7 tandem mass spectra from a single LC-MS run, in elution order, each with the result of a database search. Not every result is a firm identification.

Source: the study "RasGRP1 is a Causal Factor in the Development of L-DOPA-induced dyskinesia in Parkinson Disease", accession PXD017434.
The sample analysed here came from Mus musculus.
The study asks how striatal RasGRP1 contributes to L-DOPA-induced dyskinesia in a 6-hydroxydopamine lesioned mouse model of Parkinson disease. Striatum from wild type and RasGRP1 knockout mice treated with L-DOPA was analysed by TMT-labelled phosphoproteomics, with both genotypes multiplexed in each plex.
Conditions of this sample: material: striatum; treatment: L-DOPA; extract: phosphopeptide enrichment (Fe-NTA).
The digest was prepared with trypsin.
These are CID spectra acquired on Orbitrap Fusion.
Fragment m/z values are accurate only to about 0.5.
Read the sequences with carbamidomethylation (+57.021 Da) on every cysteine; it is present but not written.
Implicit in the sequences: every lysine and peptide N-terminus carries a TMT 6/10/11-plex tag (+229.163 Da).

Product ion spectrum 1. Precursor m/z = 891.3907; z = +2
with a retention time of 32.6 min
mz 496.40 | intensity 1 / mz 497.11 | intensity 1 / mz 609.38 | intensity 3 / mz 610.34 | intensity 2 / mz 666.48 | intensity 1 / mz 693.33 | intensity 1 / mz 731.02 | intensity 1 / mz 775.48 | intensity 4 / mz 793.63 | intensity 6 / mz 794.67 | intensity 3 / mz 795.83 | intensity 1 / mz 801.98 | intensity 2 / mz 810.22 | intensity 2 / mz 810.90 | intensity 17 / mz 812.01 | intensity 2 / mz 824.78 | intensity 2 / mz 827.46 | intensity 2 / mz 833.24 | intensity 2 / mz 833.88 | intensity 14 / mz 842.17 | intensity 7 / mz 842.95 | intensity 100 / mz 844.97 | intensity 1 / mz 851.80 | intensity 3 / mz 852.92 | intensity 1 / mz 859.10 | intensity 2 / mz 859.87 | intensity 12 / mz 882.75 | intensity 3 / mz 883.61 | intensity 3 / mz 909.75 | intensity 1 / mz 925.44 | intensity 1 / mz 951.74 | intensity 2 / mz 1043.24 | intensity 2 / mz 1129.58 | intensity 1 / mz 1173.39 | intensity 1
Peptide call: EHLGPGSS[+79.9663]QEM[+15.9949]ER
Match confidence: possible, 45%
Other possibilities: EHLGPGS[+79.9663]SQEM[+15.9949]ER [possible, 45%]
The site of the modification is ambiguous.
Neutral mass: 1780.767 Da
Matched peaks, taking the likeliest candidate: 609.38 b3

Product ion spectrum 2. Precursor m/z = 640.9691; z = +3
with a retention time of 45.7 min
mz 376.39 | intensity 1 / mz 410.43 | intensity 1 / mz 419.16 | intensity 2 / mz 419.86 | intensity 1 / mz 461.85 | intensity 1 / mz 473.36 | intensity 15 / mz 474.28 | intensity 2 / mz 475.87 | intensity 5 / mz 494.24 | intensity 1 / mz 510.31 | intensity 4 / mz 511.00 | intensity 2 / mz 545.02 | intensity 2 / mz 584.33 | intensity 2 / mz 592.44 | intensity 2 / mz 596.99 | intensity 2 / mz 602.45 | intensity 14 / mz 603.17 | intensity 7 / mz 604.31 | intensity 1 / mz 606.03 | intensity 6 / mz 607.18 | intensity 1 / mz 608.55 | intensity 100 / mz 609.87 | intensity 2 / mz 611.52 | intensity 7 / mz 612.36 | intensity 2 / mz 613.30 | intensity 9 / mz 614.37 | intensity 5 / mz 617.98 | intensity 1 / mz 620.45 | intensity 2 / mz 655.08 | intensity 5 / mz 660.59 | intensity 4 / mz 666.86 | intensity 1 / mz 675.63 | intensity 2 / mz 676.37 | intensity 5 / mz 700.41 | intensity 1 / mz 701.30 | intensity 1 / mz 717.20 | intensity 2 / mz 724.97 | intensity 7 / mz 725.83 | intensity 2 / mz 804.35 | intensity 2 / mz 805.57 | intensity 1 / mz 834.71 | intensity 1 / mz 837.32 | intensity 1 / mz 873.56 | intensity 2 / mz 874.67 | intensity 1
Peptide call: MHDSHLS[+79.9663]SDEPK
Match confidence: probable, 95%
PTMs: phosphorylation on S7; Theoretical neutral mass: 1919.8854 Da; Neutral mass: 1919.885 Da; Residues the ladder does not order: M1-D3, S4-H5, S7-D9, P11-K12
Matched peaks: 608.55 precursor-H3PO4+++ | 473.36 y2 | 602.45 y3 | 613.30 b3 | 606.03 y9-H3PO4++ | 655.08 y9++ | 475.87 b6++ | 660.59 b9++ | 510.31 b7-H3PO4++ | 474.28 y2 iso1 | 419.16 b5++ | 675.63 b10-H3PO4++

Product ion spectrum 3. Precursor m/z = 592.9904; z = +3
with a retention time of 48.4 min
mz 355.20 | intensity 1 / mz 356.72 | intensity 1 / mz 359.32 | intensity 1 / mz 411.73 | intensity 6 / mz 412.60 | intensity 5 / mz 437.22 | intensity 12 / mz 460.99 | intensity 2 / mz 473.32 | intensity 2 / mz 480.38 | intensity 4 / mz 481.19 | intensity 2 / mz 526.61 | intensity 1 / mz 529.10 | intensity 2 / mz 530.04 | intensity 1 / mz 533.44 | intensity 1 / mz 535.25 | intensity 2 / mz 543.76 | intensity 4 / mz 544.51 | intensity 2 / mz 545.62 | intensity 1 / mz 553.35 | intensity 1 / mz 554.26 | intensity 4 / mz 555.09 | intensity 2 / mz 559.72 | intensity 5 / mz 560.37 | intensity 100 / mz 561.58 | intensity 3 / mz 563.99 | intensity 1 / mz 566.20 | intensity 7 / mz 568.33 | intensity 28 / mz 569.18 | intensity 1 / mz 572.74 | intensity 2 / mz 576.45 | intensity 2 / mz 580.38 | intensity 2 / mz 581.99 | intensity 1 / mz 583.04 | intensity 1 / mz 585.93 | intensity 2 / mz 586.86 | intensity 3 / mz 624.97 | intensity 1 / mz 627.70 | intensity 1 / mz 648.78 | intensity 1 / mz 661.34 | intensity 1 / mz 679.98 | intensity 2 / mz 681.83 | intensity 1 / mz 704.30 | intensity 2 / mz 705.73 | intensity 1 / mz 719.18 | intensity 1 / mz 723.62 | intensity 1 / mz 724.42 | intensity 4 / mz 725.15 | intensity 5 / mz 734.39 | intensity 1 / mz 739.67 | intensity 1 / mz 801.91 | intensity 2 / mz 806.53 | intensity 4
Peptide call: no confident match
Neutral mass: 1775.949 Da

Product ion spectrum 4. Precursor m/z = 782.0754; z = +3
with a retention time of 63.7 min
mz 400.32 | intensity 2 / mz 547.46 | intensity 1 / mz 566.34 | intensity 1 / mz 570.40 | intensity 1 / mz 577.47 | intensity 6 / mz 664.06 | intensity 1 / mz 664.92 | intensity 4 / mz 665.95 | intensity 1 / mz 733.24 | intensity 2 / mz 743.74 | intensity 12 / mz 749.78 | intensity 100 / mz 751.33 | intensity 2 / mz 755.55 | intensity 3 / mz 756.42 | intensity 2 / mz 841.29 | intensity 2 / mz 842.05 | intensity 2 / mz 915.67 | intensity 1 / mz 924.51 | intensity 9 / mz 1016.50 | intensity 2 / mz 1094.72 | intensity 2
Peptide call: no confident match
Neutral mass: 2343.204 Da

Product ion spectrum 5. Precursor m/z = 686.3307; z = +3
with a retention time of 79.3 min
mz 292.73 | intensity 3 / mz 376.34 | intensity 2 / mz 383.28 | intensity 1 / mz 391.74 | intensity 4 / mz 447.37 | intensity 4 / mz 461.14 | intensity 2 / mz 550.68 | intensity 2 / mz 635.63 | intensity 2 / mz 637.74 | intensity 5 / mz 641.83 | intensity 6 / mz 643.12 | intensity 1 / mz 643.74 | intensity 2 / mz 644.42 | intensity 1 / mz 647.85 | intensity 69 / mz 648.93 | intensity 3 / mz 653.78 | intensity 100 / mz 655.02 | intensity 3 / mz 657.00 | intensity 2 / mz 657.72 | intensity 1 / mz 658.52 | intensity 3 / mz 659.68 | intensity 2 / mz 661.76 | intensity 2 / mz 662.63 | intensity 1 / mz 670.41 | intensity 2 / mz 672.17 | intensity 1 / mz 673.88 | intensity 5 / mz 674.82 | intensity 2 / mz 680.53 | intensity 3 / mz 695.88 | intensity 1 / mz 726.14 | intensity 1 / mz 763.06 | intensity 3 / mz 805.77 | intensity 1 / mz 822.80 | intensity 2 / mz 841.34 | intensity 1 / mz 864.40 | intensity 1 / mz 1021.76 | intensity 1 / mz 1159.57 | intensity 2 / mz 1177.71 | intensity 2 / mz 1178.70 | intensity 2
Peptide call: FYY[+79.9663]SSGSSSPTHAK
Match confidence: unlikely, 25%
Other possibilities: FY[+79.9663]YSSGSSSPTHAK [unlikely, 25%]; FYYS[+79.9663]SGSSSPTHAK [unlikely, 10%]; FYYSS[+79.9663]GSSSPTHAK [unlikely, 10%]
The site of the modification is ambiguous.
Neutral mass: 2055.970 Da
Matched peaks, taking the likeliest candidate: 637.74 y11++ | 447.37 y2 | 391.74 y5++ | 680.53 precursor-H2O+++ | 292.73 y3++ | 376.34 y1

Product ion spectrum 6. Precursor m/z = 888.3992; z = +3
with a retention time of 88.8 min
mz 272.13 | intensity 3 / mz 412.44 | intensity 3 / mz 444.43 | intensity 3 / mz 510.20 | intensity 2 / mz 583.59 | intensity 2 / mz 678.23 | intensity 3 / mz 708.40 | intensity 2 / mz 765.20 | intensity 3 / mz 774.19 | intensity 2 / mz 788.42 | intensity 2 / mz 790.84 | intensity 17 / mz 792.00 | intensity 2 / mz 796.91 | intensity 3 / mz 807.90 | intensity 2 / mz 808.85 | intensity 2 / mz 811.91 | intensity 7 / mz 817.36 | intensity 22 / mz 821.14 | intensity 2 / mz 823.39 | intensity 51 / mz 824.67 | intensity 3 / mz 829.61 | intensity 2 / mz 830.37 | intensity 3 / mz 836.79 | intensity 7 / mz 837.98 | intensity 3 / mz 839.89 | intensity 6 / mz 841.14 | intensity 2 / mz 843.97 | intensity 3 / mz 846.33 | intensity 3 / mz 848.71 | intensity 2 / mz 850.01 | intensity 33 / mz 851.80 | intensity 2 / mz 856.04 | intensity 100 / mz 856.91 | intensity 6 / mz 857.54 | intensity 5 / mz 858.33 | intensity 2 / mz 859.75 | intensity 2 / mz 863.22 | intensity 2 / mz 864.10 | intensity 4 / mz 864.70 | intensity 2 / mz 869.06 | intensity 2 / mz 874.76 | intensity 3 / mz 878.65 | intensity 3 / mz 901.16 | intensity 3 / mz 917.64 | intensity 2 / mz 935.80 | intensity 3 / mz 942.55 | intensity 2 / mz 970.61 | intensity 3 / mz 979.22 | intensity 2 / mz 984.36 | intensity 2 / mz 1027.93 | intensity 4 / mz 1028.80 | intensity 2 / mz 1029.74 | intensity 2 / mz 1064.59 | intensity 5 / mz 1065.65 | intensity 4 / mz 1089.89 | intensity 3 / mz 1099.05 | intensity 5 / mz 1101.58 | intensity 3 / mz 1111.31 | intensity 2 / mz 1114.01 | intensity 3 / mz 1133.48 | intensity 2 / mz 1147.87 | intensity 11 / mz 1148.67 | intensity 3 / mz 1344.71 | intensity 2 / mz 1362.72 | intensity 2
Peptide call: unassigned
Neutral mass: 2662.176 Da

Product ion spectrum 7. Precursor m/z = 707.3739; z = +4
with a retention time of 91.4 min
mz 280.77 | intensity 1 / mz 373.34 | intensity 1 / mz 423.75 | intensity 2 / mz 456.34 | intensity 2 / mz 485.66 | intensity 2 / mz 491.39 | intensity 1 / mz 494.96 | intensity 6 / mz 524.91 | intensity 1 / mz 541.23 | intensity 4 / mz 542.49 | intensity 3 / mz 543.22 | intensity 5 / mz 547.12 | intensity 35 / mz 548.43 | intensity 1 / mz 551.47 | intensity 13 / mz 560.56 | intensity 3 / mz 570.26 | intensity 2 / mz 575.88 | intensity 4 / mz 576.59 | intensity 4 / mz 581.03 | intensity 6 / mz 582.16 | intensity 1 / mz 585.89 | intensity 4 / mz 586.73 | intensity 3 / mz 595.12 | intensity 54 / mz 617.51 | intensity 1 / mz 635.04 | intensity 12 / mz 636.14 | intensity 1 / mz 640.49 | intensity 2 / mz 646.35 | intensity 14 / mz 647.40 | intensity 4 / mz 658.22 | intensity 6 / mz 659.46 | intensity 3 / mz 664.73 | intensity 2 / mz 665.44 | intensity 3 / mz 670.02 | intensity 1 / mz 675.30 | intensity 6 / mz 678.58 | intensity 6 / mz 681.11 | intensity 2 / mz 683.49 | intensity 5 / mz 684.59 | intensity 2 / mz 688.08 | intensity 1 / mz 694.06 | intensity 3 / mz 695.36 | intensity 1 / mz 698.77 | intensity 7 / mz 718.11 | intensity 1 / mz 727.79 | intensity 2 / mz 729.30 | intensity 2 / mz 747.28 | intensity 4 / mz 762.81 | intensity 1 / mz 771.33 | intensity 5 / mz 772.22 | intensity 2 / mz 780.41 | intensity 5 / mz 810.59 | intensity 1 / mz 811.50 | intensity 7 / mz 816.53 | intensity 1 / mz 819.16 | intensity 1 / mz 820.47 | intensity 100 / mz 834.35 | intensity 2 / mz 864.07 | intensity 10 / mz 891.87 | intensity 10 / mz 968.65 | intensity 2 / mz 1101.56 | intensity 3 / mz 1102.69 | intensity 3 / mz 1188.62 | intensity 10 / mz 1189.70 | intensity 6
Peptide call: TESVTSGPLS[+79.9663]PEGSPSKSPSK
Match confidence: likely, 65%
Other possibilities: TESVTSGPLSPEGSPS[+79.9663]KSPSK [unlikely, 15%]; TESVTSGPLSPEGSPSKS[+79.9663]PSK [unlikely, 10%]
The site of the modification is ambiguous.
Neutral mass: 2825.466 Da
Matched peaks, taking the likeliest candidate: 595.12 y7++ | 547.12 b3 | 646.35 b4 | 551.47 b9++ | 635.04 b10++ | 1188.62 y7 | 698.77 b12-H3PO4++ | 1189.70 y7 iso1 | 683.49 b11++ | 747.28 b5 | 1101.56 b9 | 968.65 y14++